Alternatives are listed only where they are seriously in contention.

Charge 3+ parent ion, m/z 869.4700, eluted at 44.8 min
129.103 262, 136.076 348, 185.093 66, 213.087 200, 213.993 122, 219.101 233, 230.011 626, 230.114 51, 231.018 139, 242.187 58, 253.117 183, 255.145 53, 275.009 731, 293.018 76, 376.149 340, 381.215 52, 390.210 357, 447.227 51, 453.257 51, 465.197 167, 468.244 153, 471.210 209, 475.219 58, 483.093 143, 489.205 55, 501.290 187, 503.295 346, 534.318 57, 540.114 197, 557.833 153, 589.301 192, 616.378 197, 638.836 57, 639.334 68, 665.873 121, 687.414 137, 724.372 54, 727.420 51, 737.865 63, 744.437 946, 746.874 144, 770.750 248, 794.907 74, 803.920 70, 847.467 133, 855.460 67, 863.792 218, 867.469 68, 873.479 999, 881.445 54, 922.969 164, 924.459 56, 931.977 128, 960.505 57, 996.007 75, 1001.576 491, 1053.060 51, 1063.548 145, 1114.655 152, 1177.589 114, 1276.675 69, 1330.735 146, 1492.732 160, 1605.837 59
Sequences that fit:
1. (pyro)-QGKRPSPLSENVSELKEGAILGTGR | 99%
Chemical formula: C111H188N34O38
Calculated monoisotopic mass: 2605.3824 Da
Mass error: +2.2 ppm
Bond coverage: 14 of 24
Protein's organism: Homo sapiens
Neutral mass: 2605.388 Da
Peak identities: 390.210 is y4; 503.295 is y5; 616.378 is y6; 687.414 is y7; 744.437 is y8; 873.479 is y9; 1001.576 is y10; 501.290 is y10(2+); 1114.655 is y11; 557.833 is y11(2+); 1330.735 is y13; 665.873 is y13(2+); 770.750 is y22(3+); 453.257 is b4; 847.467 is b8; 1063.548 is b10; 1177.589 is b11; 589.301 is b11(2+); 1276.675 is b12; 638.836 is b12(2+); 1492.732 is b14; 746.874 is b14(2+); 1605.837 is b15; 867.469 is b16(2+); 931.977 is b17(2+); 960.505 is b18(2+); 996.007 is b19(2+); 727.420 is y8-17; 855.460 is y9-18; 737.865 is b14-18(2+); 794.907 is b15-17(2+); 922.969 is b17-18(2+); 863.792 is prec-17(3+); 185.093 is internal PS; 242.187 is internal LK; 639.334 is b12(2+) iso1

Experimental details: Organism: Homo sapiens. Protease: trypsin. Ions fragmented via HCD.